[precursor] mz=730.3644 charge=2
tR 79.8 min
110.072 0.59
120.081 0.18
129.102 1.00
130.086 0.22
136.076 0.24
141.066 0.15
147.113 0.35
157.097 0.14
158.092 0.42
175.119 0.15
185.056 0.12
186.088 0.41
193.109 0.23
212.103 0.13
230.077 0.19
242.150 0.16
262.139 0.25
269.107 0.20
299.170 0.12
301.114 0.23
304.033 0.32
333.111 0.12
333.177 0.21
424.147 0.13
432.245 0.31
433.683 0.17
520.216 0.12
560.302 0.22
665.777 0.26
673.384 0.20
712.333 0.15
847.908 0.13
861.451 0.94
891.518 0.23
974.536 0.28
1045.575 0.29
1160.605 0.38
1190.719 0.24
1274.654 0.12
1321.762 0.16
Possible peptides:
1. NANDAIGMIQVADK (prob. 99%)
Molecular formula: C60H102N18O22S
Precursor mass error: +0.4 ppm
Share of listed intensity explained: 60%
Cleavages seen: 11 of 13
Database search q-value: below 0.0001
From protein: Flagellin (flaB, A0AAI8MNV5)
Fragment ions:
y1-H2O: 129.102
y8: 861.451
a2: 158.092
b2: 186.088
y11: 1160.605
y1: 147.113
y4: 432.245
y10: 1045.575
y9: 974.536
y2: 262.139
internal AND: 301.114
y5: 560.302
y1-NH3: 130.086
y3: 333.177
y6: 673.384
internal ND: 230.077
internal IQ: 242.150
internal QVA: 299.170
y12: 1274.654

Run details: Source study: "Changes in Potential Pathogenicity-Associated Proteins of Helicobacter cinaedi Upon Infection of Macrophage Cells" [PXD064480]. Species of origin: Helicobacter cinaedi CCUG 18818 = ATCC BAA-847. Digest: trypsin. The peptides were measured on Q Exactive HF.